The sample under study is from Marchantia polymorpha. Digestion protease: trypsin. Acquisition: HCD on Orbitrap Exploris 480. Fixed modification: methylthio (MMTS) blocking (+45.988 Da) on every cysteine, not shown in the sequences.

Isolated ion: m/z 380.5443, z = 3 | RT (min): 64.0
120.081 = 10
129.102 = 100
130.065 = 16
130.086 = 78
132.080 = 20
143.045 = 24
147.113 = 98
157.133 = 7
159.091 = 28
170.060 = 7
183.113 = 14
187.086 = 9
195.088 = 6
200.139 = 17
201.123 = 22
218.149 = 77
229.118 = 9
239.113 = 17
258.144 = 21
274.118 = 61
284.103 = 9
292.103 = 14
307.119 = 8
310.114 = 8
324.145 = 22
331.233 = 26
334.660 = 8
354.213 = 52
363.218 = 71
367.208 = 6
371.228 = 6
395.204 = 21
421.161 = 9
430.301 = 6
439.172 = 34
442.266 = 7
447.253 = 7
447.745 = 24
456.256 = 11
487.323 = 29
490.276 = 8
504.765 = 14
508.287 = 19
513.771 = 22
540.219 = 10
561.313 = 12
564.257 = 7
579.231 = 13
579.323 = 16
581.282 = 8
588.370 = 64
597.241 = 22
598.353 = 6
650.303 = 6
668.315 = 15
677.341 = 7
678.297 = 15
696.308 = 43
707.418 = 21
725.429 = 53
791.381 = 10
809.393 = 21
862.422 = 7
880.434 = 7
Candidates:
#1 IDWHTGVLAK - 0.99
Modified residues: none; Chemical formula: C53H82N14O14; Calculated mass: 1138.6135 Da; Matched intensity: 69%; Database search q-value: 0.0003; Source protein: Dihydrolipoyl dehydrogenase (AXG93_369s1030, A0A176VSI1); Protein positions: 321-330; Species: Marchantia polymorpha; Observed mass: 1138.611 Da; Residues the ladder does not order: none
Matched peaks: 129.102 y1-H2O, 130.086 y1-NH3, 147.113 y1, 159.091 imm W, 200.139 y2-H2O, 201.123 a2, 218.149 y2, 229.118 b2, 239.113 HT internal, 258.144 TGV internal, 324.145 WH internal, 331.233 y3, 354.213 y7-H2O++, 363.218 y7++, 371.228 TGVL internal, 395.204 HTGV internal, 430.301 y4, 439.172 DWH internal, 447.253 y8-H2O++, 447.745 y8-NH3++, 456.256 y8++, 487.323 y5, 504.765 y9-H2O++, 513.771 y9++, 540.219 DWHT internal, 588.370 y6, 707.418 y7-H2O, 725.429 y7, 791.381 b7-H2O, 809.393 b7